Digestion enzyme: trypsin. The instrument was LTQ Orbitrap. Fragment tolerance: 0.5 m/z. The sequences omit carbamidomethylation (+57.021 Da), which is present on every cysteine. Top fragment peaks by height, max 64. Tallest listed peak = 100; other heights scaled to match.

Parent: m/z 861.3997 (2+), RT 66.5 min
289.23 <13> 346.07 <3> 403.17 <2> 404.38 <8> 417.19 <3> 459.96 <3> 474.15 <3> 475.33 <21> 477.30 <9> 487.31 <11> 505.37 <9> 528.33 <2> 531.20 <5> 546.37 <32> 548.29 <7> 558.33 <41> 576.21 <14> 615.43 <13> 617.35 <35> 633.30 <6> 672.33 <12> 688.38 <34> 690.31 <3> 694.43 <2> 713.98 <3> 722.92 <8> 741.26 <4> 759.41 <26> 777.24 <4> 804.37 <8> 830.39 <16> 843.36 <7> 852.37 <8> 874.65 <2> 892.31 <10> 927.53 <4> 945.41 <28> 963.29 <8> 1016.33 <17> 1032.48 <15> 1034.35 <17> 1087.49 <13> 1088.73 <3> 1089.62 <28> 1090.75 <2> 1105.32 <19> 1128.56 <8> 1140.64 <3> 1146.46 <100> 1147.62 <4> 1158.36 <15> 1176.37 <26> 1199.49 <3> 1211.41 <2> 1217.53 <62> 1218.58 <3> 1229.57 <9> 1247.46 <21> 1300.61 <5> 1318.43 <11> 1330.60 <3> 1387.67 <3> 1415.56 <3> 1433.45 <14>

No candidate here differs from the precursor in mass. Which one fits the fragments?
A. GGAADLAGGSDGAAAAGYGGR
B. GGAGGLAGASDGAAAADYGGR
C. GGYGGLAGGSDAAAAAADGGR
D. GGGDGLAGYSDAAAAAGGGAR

Option C: GGYGGLAGGSDAAAAAADGGR. Matched b and y ions per candidate: 3 for A, 3 for B, 31 for C and 6 for D.

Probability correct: 0.99
Labelled peaks:
289.23,y3 +GGR
404.38,y4 +D
475.33,y5 +A
546.37,y6 +A
617.35,y7 +A
688.38,y8 +A
759.41,y9 +A
830.39,y10 +A
945.41,y11 +D
1032.48,y12 +S
1089.62,y13 +G
1146.46,y14 +G
1217.53,y15 +A
1330.60,y16 +L
1387.67,y17 +G
694.43,y17++
722.92,y18++ +G
804.37,y19++ +Y
505.37,b6
576.21,b7 +A
633.30,b8 +G
690.31,b9 +G
777.24,b10 +S
892.31,b11 +D
963.29,b12 +A
1034.35,b13 +A
1105.32,b14 +A
1176.37,b15 +A
1247.46,b16 +A
1318.43,b17 +A
1433.45,b18 +D
528.33,y6-H2O
741.26,y9-H2O
927.53,y11-H2O
1128.56,y14-H2O
1199.49,y15-H2O
487.31,b6-H2O
558.33,b7-H2O
615.43,b8-H2O
672.33,b9-H2O
1016.33,b13-H2O
1087.49,b14-H2O
1158.36,b15-H2O
1229.57,b16-H2O
1300.61,b17-H2O
1415.56,b18-H2O
477.30,a6
548.29,a7
852.37,precursor-H2O++
1090.75,y13 isotope
1147.62,y14 isotope
1218.58,y15 isotope